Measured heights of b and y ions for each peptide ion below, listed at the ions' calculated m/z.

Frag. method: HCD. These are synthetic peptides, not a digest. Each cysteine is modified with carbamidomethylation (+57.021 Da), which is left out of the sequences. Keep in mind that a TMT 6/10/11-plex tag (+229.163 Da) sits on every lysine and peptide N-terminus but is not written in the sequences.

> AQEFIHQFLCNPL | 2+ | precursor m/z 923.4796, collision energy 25
1) 229.155: 11% <y_2>
2) 343.198: 7% <y_3>
3) 478.264: 2% <b_6²⁺>
4) 503.228: 4% <y_4>
5) 542.293: 14% <b_7²⁺>
6) 558.308: 2% <b_3>
7) 615.827: 19% <b_8²⁺>
8) 616.312: 9% <y_5>
9) 672.369: 23% <b_9²⁺>
10) 705.377: 3% <b_4>
11) 752.384: 27% <b_10²⁺>
12) 763.381: 4% <y_6>
13) 809.406: 100% <b_11²⁺>
14) 818.461: 9% <b_5>
15) 857.932: 9% <b_12²⁺>
16) 955.520: 12% <b_6>
17) 1028.498: 4% <y_8>
18) 1083.578: 8% <b_7>
19) 1230.647: 8% <b_8>
20) 1343.731: 8% <b_9>
21) 1503.762: 3% <b_10>
22) 1617.805: 3% <b_11>

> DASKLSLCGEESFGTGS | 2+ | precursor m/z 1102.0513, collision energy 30
1) 163.071: 2% <y_2>
2) 264.119: 4% <y_3>
3) 321.140: 3% <y_4>
4) 345.197: 38% <b_1>
5) 416.234: 7% <b_2>
6) 468.209: 8% <y_5>
7) 503.266: 4% <b_3>
8) 555.241: 7% <y_6>
9) 667.381: 17% <b_8²⁺>
10) 684.284: 4% <y_7>
11) 695.892: 11% <b_9²⁺>
12) 760.413: 47% <b_10²⁺>
13) 824.934: 86% <b_11²⁺>
14) 860.524: 13% <b_4>
15) 868.451: 100% <b_12²⁺>
16) 870.348: 4% <y_9>
17) 941.985: 75% <b_13²⁺>
18) 970.495: 81% <b_14²⁺>
19) 973.608: 18% <b_5>
20) 1021.019: 77% <b_15²⁺>
21) 1030.378: 5% <y_10>
22) 1049.530: 51% <b_16²⁺>
23) 1060.640: 12% <b_6>
24) 1173.724: 14% <b_7>
25) 1230.494: 2% <y_12>
26) 1333.755: 8% <b_8>
27) 1390.776: 2% <b_9>
28) 1519.819: 9% <b_10>
29) 1648.862: 8% <b_11>
30) 1735.894: 4% <b_12>
31) 1787.868: 2% <y_15>
32) 1858.905: 5% <y_16>

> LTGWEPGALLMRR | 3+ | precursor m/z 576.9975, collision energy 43
1) 166.114: 1% <y_2²⁺>
2) 175.119: 75% <y_1>
3) 288.176: 2% <y_4²⁺>
4) 331.220: 3% <y_2>
5) 343.254: 44% <b_1>
6) 344.718: 4% <y_5²⁺>
7) 380.237: 4% <y_6²⁺>
8) 408.747: 4% <y_7²⁺>
9) 444.302: 34% <b_2>
10) 457.274: 49% <y_8²⁺>
11) 462.261: 6% <y_3>
12) 501.323: 100% <b_3>
13) 521.795: 2% <y_9²⁺>
14) 575.345: 8% <y_4>
15) 614.835: 1% <y_10²⁺>
16) 687.403: 50% <b_4>
17) 693.869: 5% <y_12²⁺>
18) 759.466: 5% <y_6>
19) 777.937: 1% <b_12²⁺>
20) 816.445: 42% <b_5>
21) 913.540: 17% <y_8>
22) 970.520: 5% <b_7>
23) 1041.557: 3% <b_8>
24) 1042.583: 3% <y_9>
25) 1154.641: 1% <b_9>

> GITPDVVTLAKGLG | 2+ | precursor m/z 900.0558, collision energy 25
1) 400.276: 28% <b_2>
2) 501.323: 52% <b_3>
3) 603.403: 12% <y_4>
4) 674.440: 13% <y_5>
5) 713.403: 46% <b_5>
6) 777.487: 60% <b_11²⁺>
7) 787.524: 6% <y_6>
8) 805.998: 22% <b_12²⁺>
9) 812.472: 14% <b_6>
10) 862.540: 100% <b_13²⁺>
11) 888.572: 16% <y_7>
12) 911.540: 9% <b_7>
13) 987.640: 9% <y_8>
14) 1086.708: 32% <y_9>
15) 1125.672: 8% <b_9>
16) 1196.709: 7% <b_10>
17) 1298.788: 49% <y_11>
18) 1399.836: 14% <y_12>

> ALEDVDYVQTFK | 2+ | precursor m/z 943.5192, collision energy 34
1) 301.207: 92% <b_1>
2) 376.276: 87% <y_1>
3) 414.291: 50% <b_2>
4) 523.344: 46% <y_2>
5) 543.334: 41% <b_3>
6) 624.392: 45% <y_3>
7) 658.361: 100% <b_4>
8) 752.450: 40% <y_4>
9) 757.429: 19% <b_5>
10) 851.519: 18% <y_5>
11) 872.456: 72% <b_6>
12) 1014.582: 34% <y_6>
13) 1035.520: 30% <b_7>
14) 1129.609: 15% <y_7>
15) 1134.588: 22% <b_8>
16) 1228.677: 17% <y_8>
17) 1262.647: 11% <b_9>
18) 1343.704: 7% <y_9>
19) 1363.694: 3% <b_10>
20) 1472.747: 3% <y_10>
21) 1510.763: 1% <b_11>
22) 1585.831: 2% <y_11>

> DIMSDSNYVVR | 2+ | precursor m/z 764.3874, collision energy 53
1) 175.119: 43% <y_1>
2) 274.187: 5% <y_2>
3) 345.197: 100% <b_1>
4) 373.256: 4% <y_3>
5) 458.281: 38% <b_2>
6) 536.319: 2% <y_4>
7) 589.322: 23% <b_3>
8) 676.354: 7% <b_4>
9) 737.394: 5% <y_6>
10) 791.381: 29% <b_5>
11) 878.413: 6% <b_6>
12) 992.456: 4% <b_7>

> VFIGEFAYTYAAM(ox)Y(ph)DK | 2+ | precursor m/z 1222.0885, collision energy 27
1) 329.239: 45% <b_1>
2) 376.276: 100% <y_1>
3) 476.307: 30% <b_2>
4) 491.303: 10% <y_2>
5) 589.391: 48% <b_3>
6) 646.413: 10% <b_4>
7) 734.332: 9% <y_3>
8) 775.455: 30% <b_5>
9) 881.368: 9% <y_4>
10) 922.524: 25% <b_6>
11) 952.405: 19% <y_5>
12) 993.561: 31% <b_7>
13) 1023.442: 13% <y_6>
14) 1156.624: 23% <b_8>
15) 1186.505: 12% <y_7>
16) 1257.672: 15% <b_9>
17) 1287.553: 13% <y_8>
18) 1420.735: 6% <b_10>
19) 1450.616: 7% <y_9>
20) 1491.772: 7% <b_11>
21) 1521.653: 7% <y_10>
22) 1668.722: 7% <y_11>
23) 1854.786: 9% <y_13>

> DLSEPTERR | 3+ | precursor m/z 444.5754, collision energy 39
1) 166.114: 33% <y_2²⁺>
2) 175.119: 37% <y_1>
3) 230.635: 2% <y_3²⁺>
4) 281.159: 2% <y_4²⁺>
5) 329.685: 100% <y_5²⁺>
6) 331.220: 8% <y_2>
7) 345.197: 33% <b_1>
8) 394.206: 2% <y_6²⁺>
9) 437.723: 5% <y_7²⁺>
10) 458.281: 28% <b_2>
11) 460.263: 3% <y_3>
12) 494.265: 27% <y_8²⁺>
13) 545.313: 39% <b_3>
14) 561.310: 4% <y_4>
15) 579.304: 5% <b_8²⁺>
16) 658.363: 7% <y_5>
17) 674.356: 28% <b_4>
18) 1001.499: 2% <b_7>

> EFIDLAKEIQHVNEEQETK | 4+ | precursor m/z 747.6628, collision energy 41
1) 239.165: 2% <y_2²⁺>
2) 359.213: 26% <b_1>
3) 376.276: 41% <y_1>
4) 477.323: 56% <y_2>
5) 506.281: 22% <b_2>
6) 595.010: 7% <b_11³⁺>
7) 606.366: 34% <y_3>
8) 619.365: 15% <b_3>
9) 628.033: 3% <b_12³⁺>
10) 638.389: 41% <b_7²⁺>
11) 666.047: 7% <b_13³⁺>
12) 671.844: 2% <y_9²⁺>
13) 702.911: 100% <b_8²⁺>
14) 709.061: 4% <b_14³⁺>
15) 734.392: 70% <b_4>
16) 752.076: 2% <b_15³⁺>
17) 759.453: 53% <b_9²⁺>
18) 823.482: 84% <b_10²⁺>
19) 847.476: 12% <b_5>
20) 863.467: 13% <y_5>
21) 892.011: 7% <b_11²⁺>
22) 918.513: 5% <b_6>
23) 941.546: 1% <b_12²⁺>
24) 992.510: 6% <y_6>
25) 1063.088: 2% <b_14²⁺>
26) 1106.553: 14% <y_7>
27) 1205.621: 2% <y_8>

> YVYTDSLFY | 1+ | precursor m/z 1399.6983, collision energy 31
1) 329.150: 1% <y_2>
2) 393.234: 49% <b_1>
3) 492.302: 53% <b_2>
4) 655.365: 38% <b_3>
5) 756.413: 18% <b_4>
6) 871.440: 100% <b_5>
7) 958.472: 75% <b_6>
8) 1071.556: 42% <b_7>
9) 1218.624: 22% <b_8>

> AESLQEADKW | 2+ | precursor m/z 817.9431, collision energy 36
1) 301.207: 32% <b_1>
2) 430.250: 52% <b_2>
3) 517.282: 53% <b_3>
4) 562.355: 100% <y_2>
5) 630.366: 37% <b_4>
6) 677.382: 14% <y_3>
7) 715.898: 12% <b_9²⁺>
8) 748.419: 26% <y_4>
9) 758.425: 38% <b_5>
10) 877.462: 16% <y_5>
11) 887.467: 34% <b_6>
12) 958.504: 15% <b_7>
13) 1005.520: 10% <y_6>
14) 1073.531: 47% <b_8>
15) 1118.604: 6% <y_7>
16) 1205.636: 10% <y_8>
17) 1334.679: 8% <y_9>

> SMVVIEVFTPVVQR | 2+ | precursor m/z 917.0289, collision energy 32
1) 175.119: 36% <y_1>
2) 303.178: 7% <y_2>
3) 317.202: 36% <b_1>
4) 402.246: 5% <y_3>
5) 448.243: 62% <b_2>
6) 547.311: 97% <b_3>
7) 598.367: 31% <y_5>
8) 646.380: 100% <b_4>
9) 699.415: 21% <y_6>
10) 759.464: 53% <b_5>
11) 846.483: 39% <y_7>
12) 888.506: 70% <b_6>
13) 945.552: 50% <y_8>
14) 987.575: 40% <b_7>
15) 1074.594: 63% <y_9>
16) 1134.643: 22% <b_8>
17) 1187.678: 71% <y_10>
18) 1235.691: 28% <b_9>
19) 1286.747: 64% <y_11>
20) 1385.815: 25% <y_12>
21) 1431.812: 5% <b_11>
22) 1516.856: 17% <y_13>
23) 1658.939: 6% <b_13>

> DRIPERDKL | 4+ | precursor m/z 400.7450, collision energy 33
1) 132.102: 6% <y_1>
2) 251.153: 43% <b_2²⁺>
3) 307.695: 9% <b_3²⁺>
4) 329.533: 7% <y_6³⁺>
5) 332.864: 4% <b_6³⁺>
6) 345.197: 22% <b_1>
7) 356.221: 2% <b_4²⁺>
8) 371.207: 27% <b_7³⁺>
9) 380.748: 11% <y_4²⁺>
10) 419.261: 29% <y_8³⁺>
11) 420.742: 16% <b_5²⁺>
12) 445.269: 10% <y_5²⁺>
13) 489.360: 13% <y_2>
14) 493.795: 100% <y_6²⁺>
15) 498.793: 2% <b_6²⁺>
16) 501.298: 9% <b_2>
17) 550.337: 18% <y_7²⁺>
18) 556.307: 4% <b_7²⁺>
19) 604.387: 5% <y_3>

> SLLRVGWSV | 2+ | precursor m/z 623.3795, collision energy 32
1) 118.086: 10% <y_1>
2) 205.118: 90% <y_2>
3) 317.202: 43% <b_1>
4) 350.239: 78% <b_4²⁺>
5) 391.198: 12% <y_3>
6) 399.774: 21% <b_5²⁺>
7) 428.284: 13% <b_6²⁺>
8) 430.286: 40% <b_2>
9) 521.324: 51% <b_7²⁺>
10) 543.370: 35% <b_3>
11) 547.287: 13% <y_5>
12) 564.840: 100% <b_8²⁺>
13) 699.471: 12% <b_4>
14) 703.389: 16% <y_6>
15) 816.473: 32% <y_7>
16) 929.557: 37% <y_8>
17) 1041.641: 10% <b_7>